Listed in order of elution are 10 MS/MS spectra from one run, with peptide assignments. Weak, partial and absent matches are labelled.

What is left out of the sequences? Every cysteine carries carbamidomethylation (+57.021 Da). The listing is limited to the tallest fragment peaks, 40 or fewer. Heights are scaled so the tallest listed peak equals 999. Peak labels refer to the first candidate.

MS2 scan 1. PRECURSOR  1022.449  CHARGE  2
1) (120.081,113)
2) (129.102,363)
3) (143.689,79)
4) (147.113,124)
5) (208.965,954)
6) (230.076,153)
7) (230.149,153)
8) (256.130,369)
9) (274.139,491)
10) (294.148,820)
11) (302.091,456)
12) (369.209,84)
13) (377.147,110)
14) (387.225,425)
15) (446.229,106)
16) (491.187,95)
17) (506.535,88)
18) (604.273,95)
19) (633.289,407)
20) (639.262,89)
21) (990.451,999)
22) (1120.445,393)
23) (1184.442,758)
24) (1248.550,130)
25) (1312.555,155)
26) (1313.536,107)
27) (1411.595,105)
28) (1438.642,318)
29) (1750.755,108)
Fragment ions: y1 = 147.113; y2 = 294.148; y5 = 639.262; y9 = 1184.442; y10 = 1312.555; y11 = 1411.595; b3 = 274.139; b4 = 387.225; b6 = 633.289; b15 = 1750.755; y1-H2O = 129.102; y2-CH4SO = 230.149; y9-CH4SO = 1120.445; b3-H2O = 256.130; b4-H2O = 369.209; parent-CH4SO^2+ = 990.451
Shortlist: {"SSVLMDVKPW[+31.9898]DDETDM[+15.9949]K": "85%", "something unlisted": "15%"}
Calculated mass: 2042.8813 Da; Explained intensity: 68%

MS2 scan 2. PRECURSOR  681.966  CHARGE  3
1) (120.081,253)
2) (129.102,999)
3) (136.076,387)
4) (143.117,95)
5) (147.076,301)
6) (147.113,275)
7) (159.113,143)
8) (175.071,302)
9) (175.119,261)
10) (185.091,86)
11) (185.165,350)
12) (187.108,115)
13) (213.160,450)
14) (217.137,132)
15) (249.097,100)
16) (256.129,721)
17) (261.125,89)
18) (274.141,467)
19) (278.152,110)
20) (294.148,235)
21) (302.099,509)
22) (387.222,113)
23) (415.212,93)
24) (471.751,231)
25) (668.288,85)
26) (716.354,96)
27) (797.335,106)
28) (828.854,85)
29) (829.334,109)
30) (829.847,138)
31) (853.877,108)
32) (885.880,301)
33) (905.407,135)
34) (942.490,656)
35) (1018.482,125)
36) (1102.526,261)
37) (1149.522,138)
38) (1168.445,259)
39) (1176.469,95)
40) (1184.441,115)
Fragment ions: y1 = 147.113; y2 = 278.152; y9 = 1168.445; y13^2+ = 829.334; y14^2+ = 885.880; b2 = 175.071; b3 = 274.141; b4 = 387.222; y1-H2O = 129.102; y2-NH3 = 261.125; y13-CH4SO^2+ = 797.335; y14-CH4SO^2+ = 853.877; b3-H2O = 256.129; a2 = 147.076
Shortlist: {"SSVLM[+15.9949]DVKPW[+31.9898]DDETDMK": "20%", "SSVLMDVKPW[+31.9898]DDETDM[+15.9949]K": "20%", "something unlisted": "60%"}
The site of the modification is ambiguous.

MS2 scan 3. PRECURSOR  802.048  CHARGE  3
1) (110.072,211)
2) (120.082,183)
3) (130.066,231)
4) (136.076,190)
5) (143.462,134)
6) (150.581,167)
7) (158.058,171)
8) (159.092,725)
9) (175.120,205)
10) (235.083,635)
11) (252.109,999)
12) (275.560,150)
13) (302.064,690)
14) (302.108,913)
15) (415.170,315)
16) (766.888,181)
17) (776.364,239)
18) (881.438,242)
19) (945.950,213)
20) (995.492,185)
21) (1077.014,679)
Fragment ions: y1 = 175.120; y13^2+ = 766.888; y16^2+ = 881.438; y17^2+ = 945.950; y18^2+ = 995.492; y19^2+ = 1077.014; b2 = 252.109; b3 = 415.170; b2-NH3 = 235.083; immonium H = 110.072; immonium F = 120.082; immonium Y = 136.076
Shortlist: {"NHYVEGGDAGNRENFIN[+0.9840]ELVR": "30%", "NHYVEGGDAGN[+0.9840]RENFINELVR": "30%", "NHYVEGGDAGNREN[+0.9840]FINELVR": "20%", "something unlisted": "20%"}
The site of the modification is ambiguous.

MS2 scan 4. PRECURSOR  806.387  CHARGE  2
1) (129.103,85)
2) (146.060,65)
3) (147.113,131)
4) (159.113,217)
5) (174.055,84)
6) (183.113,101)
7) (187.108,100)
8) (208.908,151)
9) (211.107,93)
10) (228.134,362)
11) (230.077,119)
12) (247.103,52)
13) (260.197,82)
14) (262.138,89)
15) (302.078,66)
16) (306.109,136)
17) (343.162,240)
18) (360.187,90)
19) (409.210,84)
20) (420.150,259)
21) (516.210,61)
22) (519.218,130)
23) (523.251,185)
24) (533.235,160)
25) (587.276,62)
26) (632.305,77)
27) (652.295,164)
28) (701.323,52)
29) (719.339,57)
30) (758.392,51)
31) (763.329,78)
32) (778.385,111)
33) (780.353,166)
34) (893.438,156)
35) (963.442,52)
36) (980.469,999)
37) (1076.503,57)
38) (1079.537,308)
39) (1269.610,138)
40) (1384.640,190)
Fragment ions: y1 = 147.113; y2 = 262.138; y3 = 409.210; y4 = 523.251; y5 = 652.295; y6 = 780.353; y7 = 893.438; y8 = 980.469; y9 = 1079.537; y10 = 1269.610; y11 = 1384.640; b2 = 228.134; b3 = 343.162; b4 = 533.235; b5 = 632.305; b6 = 719.339; y1-H2O = 129.103; y6-NH3 = 763.329; y8-NH3 = 963.442; b2-NH3 = 211.107; b4-NH3 = 516.210; b6-H2O = 701.323; internal VS-CO = 159.113; internal VS = 187.108; internal ND = 230.077; internal DW[+3.9949] = 306.109; internal NDW[+3.9949] = 420.150; internal NDW[+3.9949]V = 519.218
Shortlist: {"INDW[+3.9949]VSLQENFDK": "90%"}
Calculated mass: 1610.7577 Da; Explained intensity: 83%

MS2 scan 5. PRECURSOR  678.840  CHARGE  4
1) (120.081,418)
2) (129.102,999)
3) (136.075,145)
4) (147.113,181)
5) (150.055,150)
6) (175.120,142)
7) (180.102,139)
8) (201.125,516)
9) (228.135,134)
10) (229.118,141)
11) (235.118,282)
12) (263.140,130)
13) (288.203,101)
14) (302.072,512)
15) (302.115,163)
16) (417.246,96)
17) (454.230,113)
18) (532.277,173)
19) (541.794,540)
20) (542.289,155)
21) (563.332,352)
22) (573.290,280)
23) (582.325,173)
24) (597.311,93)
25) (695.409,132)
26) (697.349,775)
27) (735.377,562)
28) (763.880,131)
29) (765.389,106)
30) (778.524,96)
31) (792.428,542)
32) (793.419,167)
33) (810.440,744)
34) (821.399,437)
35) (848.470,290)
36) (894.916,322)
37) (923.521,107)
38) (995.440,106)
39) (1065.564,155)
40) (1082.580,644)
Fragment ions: y1 = 175.120; y5 = 563.332; y7 = 735.377; y8 = 848.470; y10 = 1082.580; y10^2+ = 541.794; y14^2+ = 763.880; y15^2+ = 821.399; y16^2+ = 894.916; b2 = 229.118; b6 = 697.349; b7 = 810.440; b8 = 923.521; y10-NH3 = 1065.564; y11-H2O^2+ = 597.311; b7-H2O = 792.428; b7-NH3 = 793.419; a2 = 201.125; internal NI = 228.135; internal PH = 235.118; internal PENI = 454.230; immonium F = 120.081
Shortlist: {"DIKPENILM[+15.9949]DSDLEPHIGDFGLAR selected as M+1": "90%"}
Calculated mass: 2710.3272 Da; Explained intensity: 66%

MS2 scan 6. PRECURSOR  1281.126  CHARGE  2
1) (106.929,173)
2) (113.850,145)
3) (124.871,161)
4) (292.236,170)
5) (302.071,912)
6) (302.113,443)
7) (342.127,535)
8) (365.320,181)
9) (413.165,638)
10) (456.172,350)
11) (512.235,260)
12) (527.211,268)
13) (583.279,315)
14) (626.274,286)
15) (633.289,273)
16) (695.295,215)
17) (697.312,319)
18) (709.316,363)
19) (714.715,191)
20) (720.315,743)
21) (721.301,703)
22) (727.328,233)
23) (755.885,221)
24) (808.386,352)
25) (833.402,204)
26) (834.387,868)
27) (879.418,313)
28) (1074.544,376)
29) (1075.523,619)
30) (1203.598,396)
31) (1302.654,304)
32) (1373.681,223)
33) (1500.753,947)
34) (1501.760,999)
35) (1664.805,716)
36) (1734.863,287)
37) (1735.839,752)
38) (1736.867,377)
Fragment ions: y6 = 633.289; y7 = 720.315; y8 = 833.402; y11 = 1074.544; y12 = 1203.598; y13 = 1302.654; y14 = 1373.681; y16 = 1501.760; y17 = 1664.805; y18 = 1735.839; y22^2+ = 1075.523; b7 = 727.328; b7-H2O = 709.316; b8-H2O = 808.386; b9-H2O = 879.418; internal PDE = 342.127; internal PDEA = 413.165; internal NPDE = 456.172; internal PDEAV = 512.235
Shortlist: {"SINPDEAVAYGAAVQ[+0.9840]GAILSGEGNEK": "45%", "SINPDEAVAYGAAVQGAILSGEGN[+0.9840]EK": "30%", "something unlisted": "25%"}
The site of the modification is ambiguous.

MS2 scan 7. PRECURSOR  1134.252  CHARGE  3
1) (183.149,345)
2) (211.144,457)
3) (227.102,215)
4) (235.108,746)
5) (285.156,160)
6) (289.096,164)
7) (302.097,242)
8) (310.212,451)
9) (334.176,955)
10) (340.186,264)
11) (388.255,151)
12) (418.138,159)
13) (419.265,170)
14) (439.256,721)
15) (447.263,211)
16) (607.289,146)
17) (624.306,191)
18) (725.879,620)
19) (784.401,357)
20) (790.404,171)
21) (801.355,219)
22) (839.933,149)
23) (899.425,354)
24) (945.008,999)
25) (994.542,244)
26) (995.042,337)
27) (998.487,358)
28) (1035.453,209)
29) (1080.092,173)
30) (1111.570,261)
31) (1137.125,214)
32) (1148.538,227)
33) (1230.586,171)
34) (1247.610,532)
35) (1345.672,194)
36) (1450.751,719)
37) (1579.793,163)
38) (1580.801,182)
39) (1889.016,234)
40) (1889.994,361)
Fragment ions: none made
Shortlist: no peptide assigned

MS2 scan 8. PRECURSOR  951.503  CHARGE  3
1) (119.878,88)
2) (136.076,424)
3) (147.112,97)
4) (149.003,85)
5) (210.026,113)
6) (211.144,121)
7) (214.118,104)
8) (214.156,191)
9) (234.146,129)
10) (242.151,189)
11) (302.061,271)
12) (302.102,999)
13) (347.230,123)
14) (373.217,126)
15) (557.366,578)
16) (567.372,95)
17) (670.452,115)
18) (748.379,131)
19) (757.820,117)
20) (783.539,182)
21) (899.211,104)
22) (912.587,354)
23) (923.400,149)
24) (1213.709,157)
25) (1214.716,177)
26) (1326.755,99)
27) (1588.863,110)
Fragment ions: y1 = 147.112; y2 = 234.146; y3 = 347.230; y5 = 557.366; y6 = 670.452; y7 = 783.539; y8 = 912.587; y11 = 1213.709; b2 = 242.151; a2 = 214.156; internal LP = 211.144; immonium Y = 136.076; y11 iso1 = 1214.716
Shortlist: {"QLFSQLDKNDDGYLSDVELLPIISK selected as M+2": "85%", "something unlisted": "15%"}
Calculated mass: 2849.4699 Da; Explained intensity: 52%

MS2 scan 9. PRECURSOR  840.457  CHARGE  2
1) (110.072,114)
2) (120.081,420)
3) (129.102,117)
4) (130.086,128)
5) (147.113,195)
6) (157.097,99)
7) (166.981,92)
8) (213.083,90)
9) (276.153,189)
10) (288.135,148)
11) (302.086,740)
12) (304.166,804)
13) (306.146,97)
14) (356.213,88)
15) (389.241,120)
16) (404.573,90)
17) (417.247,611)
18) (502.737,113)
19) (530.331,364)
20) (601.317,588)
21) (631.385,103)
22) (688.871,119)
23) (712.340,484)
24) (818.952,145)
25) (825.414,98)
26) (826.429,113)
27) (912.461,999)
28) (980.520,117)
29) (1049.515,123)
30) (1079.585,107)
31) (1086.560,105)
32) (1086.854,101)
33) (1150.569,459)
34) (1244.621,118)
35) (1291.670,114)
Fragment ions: y1 = 147.113; y2 = 276.153; y3 = 389.241; y5 = 601.317; y8 = 912.461; y9 = 1049.515; y10 = 1150.569; y12^2+ = 688.871; b1 = 157.097; b2 = 304.166; b3 = 417.247; b4 = 530.331; b5 = 631.385; b8 = 980.520; b9 = 1079.585; b11 = 1291.670; y1-NH3 = 130.086; a1 = 129.102; immonium H = 110.072; immonium F = 120.081
Shortlist: {"[+43.0058]-LFLLTHPDVPDIEK": "90%"}
Calculated mass: 1678.8930 Da; Explained intensity: 69%

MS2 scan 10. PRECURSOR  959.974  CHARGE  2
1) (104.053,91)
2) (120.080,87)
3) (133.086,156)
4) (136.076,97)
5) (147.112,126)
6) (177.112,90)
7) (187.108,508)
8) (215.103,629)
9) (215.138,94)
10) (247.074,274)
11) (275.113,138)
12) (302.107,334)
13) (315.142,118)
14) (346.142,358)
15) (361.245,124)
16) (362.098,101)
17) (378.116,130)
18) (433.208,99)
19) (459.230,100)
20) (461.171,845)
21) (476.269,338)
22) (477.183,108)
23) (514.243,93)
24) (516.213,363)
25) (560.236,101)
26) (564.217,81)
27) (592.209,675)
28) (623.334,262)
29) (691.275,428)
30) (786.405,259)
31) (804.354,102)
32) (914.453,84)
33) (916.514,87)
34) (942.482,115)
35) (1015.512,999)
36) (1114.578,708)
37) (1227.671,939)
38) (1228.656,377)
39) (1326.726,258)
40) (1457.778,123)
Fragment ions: y1 = 147.112; y3 = 361.245; y4 = 476.269; y5 = 623.334; y6 = 786.405; y7 = 914.453; y8 = 1015.512; y9 = 1114.578; y10 = 1227.671; y11 = 1326.726; y12 = 1457.778; b2 = 215.103; b3 = 346.142; b4 = 461.171; b5 = 592.209; b6 = 691.275; b7 = 804.354; a2 = 187.108; a5 = 564.217; internal TL = 215.138; internal MD = 247.074; internal MDM = 378.116; internal VMDM = 477.183; immonium M = 104.053; immonium F = 120.080; immonium Y = 136.076
Shortlist: {"DVMDMVLVTQYFDTLK selected as M+1": "99%"}
Calculated mass: 1916.9264 Da; Explained intensity: 79%

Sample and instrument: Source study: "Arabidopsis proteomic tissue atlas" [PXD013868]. Source organism: Arabidopsis thaliana. Tissues homogenized, trypsin digested; full proteome fractionated by hydrophilic strong anion exchange (24 fractions), phosphopeptides IMAC-enriched and basic RP fractionated; native SEC (Superose 6, 80 fractions); DDA on Q Exactive HF. Recorded for this sample: strain: Columbia-0; genotype: wild type. Peptides were generated by digestion with trypsin. Note that the data were acquired on Q Exactive HF with HCD fragmentation.